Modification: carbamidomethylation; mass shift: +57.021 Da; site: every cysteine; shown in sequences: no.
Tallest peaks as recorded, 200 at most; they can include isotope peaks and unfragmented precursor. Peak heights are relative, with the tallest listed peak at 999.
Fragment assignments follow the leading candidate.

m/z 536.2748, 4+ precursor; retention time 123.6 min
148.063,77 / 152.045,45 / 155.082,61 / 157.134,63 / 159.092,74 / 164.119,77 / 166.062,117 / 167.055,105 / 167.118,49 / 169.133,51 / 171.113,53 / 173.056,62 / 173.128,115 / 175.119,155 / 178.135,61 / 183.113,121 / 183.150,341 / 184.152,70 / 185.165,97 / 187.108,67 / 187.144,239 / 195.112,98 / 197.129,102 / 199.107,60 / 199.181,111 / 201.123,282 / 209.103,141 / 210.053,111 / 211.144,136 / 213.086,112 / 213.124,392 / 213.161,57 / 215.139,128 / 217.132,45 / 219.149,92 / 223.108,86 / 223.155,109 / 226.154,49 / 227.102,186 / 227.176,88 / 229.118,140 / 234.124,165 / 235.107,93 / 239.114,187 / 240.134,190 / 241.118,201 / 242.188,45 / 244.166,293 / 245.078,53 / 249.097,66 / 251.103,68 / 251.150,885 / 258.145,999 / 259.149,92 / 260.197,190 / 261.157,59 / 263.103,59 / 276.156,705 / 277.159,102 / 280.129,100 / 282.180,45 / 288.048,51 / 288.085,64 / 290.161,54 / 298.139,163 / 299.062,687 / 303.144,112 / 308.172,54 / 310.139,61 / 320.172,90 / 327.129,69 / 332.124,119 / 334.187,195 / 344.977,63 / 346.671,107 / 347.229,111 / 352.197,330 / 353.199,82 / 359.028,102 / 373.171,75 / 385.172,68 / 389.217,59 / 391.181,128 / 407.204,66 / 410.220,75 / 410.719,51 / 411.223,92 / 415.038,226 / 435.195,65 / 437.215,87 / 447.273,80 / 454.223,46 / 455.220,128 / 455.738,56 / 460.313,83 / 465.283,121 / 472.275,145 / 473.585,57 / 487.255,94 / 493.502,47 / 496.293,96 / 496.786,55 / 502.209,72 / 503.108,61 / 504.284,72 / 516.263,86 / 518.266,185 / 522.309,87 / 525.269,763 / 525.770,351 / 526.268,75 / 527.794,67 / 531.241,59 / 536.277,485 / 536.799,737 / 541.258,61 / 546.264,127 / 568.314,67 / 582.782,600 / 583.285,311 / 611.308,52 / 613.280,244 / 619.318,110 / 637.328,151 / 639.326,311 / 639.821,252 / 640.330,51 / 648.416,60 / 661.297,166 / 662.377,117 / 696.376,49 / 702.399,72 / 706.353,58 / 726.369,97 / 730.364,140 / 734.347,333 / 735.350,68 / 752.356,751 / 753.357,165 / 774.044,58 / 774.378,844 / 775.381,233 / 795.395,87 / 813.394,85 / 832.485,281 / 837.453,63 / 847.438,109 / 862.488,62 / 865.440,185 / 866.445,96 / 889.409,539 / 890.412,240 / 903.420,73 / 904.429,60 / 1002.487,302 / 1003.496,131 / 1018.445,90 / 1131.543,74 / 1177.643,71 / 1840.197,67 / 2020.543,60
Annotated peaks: 276.156 y2 +EK, 391.181 y3 +D, 730.364 y6 +PEI, 525.269 y8++ +YR, 582.782 y9++ +D, 639.326 y10++ +L, 251.150 b2 +LH, 352.197 b3 +T, 465.283 b4 +L, 522.309 b5 +G, 637.328 b6 +D, 752.356 b7 +D, 865.440 b8 +L, 258.145 y2-H2O, 373.171 y3-H2O, 516.263 y8-H2O++, 334.187 b3-H2O, 447.273 b4-H2O, 619.318 b6-H2O, 734.347 b7-H2O, 847.438 b8-H2O, 223.155 a2, 837.453 a8, 536.277 p++++, 288.085 internal GDD, 546.264 internal YRPE, 259.149 y2-H2O M+1, 277.159 y2 M+1, 353.199 b3 M+1, 525.770 y8++ M+1, 526.268 y8++ M+2, 583.285 y9++ M+1, 639.821 y10++ M+1, 735.350 b7-H2O M+1, 753.357 b7 M+1, 866.445 b8 M+1
Proposed peptide: LHTLGDDLLDYRPEIDEK, 99%
Modified residues: none
Precursor error: +2.8 ppm
Explained intensity: 38%
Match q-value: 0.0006

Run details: The study's record names Caenorhabditis elegans and Homo sapiens. The proteins were cleaved with trypsin. Mass spectrometer: Q Exactive HF. Fragmentation method: HCD.